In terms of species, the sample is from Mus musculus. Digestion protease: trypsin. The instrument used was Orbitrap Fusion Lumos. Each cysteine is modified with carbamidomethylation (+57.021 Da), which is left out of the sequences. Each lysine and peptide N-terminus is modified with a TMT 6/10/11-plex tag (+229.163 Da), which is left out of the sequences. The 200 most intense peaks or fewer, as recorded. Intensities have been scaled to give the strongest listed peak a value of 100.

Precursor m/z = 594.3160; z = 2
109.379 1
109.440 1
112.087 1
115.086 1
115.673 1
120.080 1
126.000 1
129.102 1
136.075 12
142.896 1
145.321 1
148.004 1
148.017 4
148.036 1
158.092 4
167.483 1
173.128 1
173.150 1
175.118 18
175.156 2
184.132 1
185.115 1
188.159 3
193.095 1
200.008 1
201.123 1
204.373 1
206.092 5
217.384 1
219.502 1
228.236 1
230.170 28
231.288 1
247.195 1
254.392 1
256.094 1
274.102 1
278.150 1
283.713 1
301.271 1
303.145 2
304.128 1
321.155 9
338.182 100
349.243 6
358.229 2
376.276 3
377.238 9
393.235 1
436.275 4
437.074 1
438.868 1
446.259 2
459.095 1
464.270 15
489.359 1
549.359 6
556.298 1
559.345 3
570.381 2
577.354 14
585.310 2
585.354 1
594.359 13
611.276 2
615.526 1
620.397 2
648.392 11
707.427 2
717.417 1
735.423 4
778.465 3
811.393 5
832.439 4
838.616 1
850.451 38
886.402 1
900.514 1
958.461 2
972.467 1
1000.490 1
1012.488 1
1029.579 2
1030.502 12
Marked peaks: 175.118 -> y1 +R | 338.182 -> y2 +Y | 611.276 -> y5 +ASD | 811.393 -> y7 +SI | 377.238 -> b1 +F | 464.270 -> b2 +S | 577.354 -> b3 +I | 648.392 -> b4 +A | 735.423 -> b5 +S | 850.451 -> b6 +D | 158.092 -> y1-17 | 321.155 -> y2-17 | 446.259 -> b2-18 | 559.345 -> b3-18 | 717.417 -> b5-18 | 832.439 -> b6-18 | 349.243 -> a1 | 436.275 -> a2 | 549.359 -> a3 | 620.397 -> a4 | 707.427 -> a5 | 585.310 -> prec-18^2 | 173.128 -> int. SI-28 | 201.123 -> int. SI | 256.094 -> int. ASD-18 | 274.102 -> int. ASD | 112.087 -> imm R-17 | 120.080 -> imm F | 136.075 -> imm Y | 230.170 -> whole tag
Possible peptides:
  FSIASDYR [0.99]
Share of listed intensity explained: 76%
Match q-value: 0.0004
Protein's organism: Mus musculus
Residues whose order the peaks leave open: none